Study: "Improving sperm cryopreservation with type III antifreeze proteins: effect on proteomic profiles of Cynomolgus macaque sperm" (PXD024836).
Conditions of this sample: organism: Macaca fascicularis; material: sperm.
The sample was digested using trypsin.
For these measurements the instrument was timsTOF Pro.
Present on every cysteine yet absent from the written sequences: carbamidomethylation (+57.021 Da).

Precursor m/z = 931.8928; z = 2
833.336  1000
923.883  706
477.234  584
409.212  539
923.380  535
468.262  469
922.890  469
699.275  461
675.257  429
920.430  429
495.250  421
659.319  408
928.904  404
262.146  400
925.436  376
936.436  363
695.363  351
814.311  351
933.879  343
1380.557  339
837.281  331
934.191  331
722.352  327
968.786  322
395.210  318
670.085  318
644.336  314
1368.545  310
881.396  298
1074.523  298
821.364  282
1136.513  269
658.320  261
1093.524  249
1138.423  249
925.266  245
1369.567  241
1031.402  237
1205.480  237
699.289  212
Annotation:
262.15 → y2+ +SR
699.29 → y5+ +CYN
814.31 → y6+ +D
1205.48 → y9+ +YVE
1368.55 → y10+ +Y
881.40 → y15++
495.25 → b6+
658.32 → b7+ +Y
922.89 → precursor-H2O++
923.38 → precursor-NH3++
923.88 → precursor-NH3++ iso1
Possible peptides:
1) TPGPAAYYVEDCYNSR | 90%
Chemical formula: C81H115N21O28S
Calculated mass: 1861.7941 Da
Error: -12.4 ppm
Bond coverage: 6 of 15
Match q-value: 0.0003
Order taken from the database: P2-A6, Y8-E10, C12-N14, S15-R16